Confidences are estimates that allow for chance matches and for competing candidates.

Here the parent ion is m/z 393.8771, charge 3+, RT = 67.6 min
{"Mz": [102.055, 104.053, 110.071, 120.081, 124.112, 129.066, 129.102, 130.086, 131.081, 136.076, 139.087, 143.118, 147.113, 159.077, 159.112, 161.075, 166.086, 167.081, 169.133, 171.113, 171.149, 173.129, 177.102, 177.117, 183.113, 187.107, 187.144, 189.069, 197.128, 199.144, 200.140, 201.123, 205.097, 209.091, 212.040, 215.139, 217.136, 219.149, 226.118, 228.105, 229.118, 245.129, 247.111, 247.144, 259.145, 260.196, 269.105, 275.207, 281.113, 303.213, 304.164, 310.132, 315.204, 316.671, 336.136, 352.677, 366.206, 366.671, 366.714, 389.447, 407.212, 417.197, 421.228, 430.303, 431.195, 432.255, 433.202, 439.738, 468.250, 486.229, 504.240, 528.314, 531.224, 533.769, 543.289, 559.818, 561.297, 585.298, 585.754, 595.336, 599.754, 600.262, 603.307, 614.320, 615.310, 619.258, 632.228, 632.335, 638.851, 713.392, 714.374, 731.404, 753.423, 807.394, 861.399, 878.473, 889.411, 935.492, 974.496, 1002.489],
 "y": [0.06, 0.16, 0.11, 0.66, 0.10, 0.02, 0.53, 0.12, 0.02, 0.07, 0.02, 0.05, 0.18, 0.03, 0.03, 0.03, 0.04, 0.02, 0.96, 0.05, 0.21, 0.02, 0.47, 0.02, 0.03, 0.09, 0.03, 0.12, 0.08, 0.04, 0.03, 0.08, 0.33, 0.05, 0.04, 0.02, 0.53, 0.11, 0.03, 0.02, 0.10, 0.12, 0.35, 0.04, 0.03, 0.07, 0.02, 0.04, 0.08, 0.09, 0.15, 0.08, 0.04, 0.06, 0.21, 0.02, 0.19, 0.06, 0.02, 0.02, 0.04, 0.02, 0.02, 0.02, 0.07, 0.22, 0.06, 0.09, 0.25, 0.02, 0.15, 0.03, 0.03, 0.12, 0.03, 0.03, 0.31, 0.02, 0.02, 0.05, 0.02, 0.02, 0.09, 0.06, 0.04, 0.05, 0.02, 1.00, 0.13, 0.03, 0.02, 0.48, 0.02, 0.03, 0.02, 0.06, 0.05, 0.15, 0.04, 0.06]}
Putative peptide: LMGFVAEERK
Assignment confidence: firm
Next best: none
Mods: none
Formula: C52H86N14O15S
Precursor mass error: -2.0 ppm
Intensity explained: 62%
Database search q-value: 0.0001
Species: Homo sapiens
Stretches of unproven order: none
Assignments:
632.335 → y5
120.081 → immonium F
217.136 → a2
129.102 → y1-H2O
731.404 → y6
177.102 → GF-CO internal
205.097 → GF internal
561.297 → y4
468.250 → y8 2+
432.255 → y3
336.136 → MGF internal
366.206 → y6 2+
147.113 → y1
104.053 → immonium M
304.164 → GFV internal
935.492 → y8
189.069 → MG internal
533.769 → y9 2+
245.129 → b2
130.086 → y1-NH3
219.149 → FV-CO internal
439.738 → y7 2+
303.213 → y2
878.473 → y7
102.055 → immonium E
316.671 → y5 2+
614.320 → y5-H2O
171.113 → VA internal
143.118 → VA-CO internal
615.310 → y5-NH3
247.144 → FV internal
543.289 → y4-H2O
713.392 → y6-H2O
161.075 → MG-CO internal
486.229 → AEER internal
714.374 → y6-NH3

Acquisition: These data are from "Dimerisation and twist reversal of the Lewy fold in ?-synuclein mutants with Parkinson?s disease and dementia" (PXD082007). Sample from Homo sapiens. The sample: material: brain; extract: sarkosyl-insoluble fraction; method: label-free LC-MS/MS, Q Exactive Plus. Proteins were cut into peptides with trypsin. How were the ions fragmented? By HCD.